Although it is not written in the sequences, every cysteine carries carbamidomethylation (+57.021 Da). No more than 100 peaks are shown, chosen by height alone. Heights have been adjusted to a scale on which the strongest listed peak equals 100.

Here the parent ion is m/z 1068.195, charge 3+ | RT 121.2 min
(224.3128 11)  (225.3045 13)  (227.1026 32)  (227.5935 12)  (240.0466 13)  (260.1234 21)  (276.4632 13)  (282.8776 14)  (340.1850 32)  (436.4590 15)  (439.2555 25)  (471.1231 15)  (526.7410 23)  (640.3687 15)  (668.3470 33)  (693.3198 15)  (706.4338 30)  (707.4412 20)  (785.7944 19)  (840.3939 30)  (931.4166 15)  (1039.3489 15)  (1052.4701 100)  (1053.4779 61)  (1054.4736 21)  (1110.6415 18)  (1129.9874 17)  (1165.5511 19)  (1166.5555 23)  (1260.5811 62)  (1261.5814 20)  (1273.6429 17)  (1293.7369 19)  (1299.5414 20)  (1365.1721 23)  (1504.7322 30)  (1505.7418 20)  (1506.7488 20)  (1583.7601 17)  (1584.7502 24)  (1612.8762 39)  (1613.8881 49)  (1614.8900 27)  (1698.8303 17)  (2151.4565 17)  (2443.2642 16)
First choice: YASICQMHGIVPIVEPEILPDGDHDLQR - uncertain
Ions assigned: PEI internal 340.1850, PIVE internal 439.2555, y9(2+) 526.7410, y5 668.3470, y7 840.3939, y9 1052.4701, y9+i 1053.4779, y9+2i 1054.4736, y10 1165.5511, y10+i 1166.5555, b11 1260.5811, b11+i 1261.5814, y13 1504.7322, y13+i 1505.7418, y13+2i 1506.7488, b15 1698.8303

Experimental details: The origin of the sample is Sparus aurata. Experimental condition: material: skin mucus; treatment: hypoxia. Digested with trypsin. Mass spectrometer: Q Exactive.